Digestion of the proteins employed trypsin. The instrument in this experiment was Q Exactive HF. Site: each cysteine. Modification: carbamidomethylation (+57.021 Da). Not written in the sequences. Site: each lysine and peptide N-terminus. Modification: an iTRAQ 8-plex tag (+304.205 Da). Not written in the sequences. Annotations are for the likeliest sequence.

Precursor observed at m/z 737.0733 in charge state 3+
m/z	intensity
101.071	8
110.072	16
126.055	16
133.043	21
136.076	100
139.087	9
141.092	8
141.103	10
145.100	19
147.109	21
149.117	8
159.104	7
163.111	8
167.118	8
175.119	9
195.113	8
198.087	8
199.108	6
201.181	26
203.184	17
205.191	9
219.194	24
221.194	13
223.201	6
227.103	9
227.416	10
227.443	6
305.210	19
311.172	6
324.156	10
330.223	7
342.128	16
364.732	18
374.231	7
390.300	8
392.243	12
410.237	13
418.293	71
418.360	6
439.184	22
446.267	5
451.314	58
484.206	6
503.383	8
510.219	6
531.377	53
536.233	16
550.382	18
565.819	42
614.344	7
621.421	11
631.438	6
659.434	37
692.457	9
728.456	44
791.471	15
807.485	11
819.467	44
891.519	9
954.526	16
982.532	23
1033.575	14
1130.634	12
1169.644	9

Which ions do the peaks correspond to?
451.314 [y1 +K]; 550.382 [y2 +V]; 621.421 [y3 +A]; 692.457 [y4 +A]; 807.485 [y5 +D]; 1033.575 [y7 +PE]; 1130.634 [y8 +P]; 565.819 [y8++]; 614.344 [y9++ +P]; 418.293 [b1 +L]; 531.377 [b2 +L]; 659.434 [b3 +Q]; 819.467 [b4 +C]; 982.532 [b5 +Y]; 390.300 [a1]; 503.383 [a2]; 631.438 [a3]; 791.471 [a4]; 167.118 [internal PP-CO]; 195.113 [internal PP]; 199.108 [internal PE-CO]; 227.103 [internal PE]; 324.156 [internal PPE]; 342.128 [internal PED]; 510.219 [internal PPEDA]; 536.233 [internal PPPED]; 101.071 [Imm-Q]; 133.043 [Imm-C(cam)]; 136.076 [Imm-Y]; 305.210 [whole tag]

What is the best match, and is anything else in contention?
LLQCYPPPEDAAVK (very strong)

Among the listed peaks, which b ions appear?
b1, b2, b3, b4 and b5.

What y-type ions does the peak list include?
y1, y2, y3, y4, y5, y7, y8 and y9.

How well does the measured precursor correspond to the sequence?
The theoretical m/z is 737.0764, which gives an error of -4.2 ppm.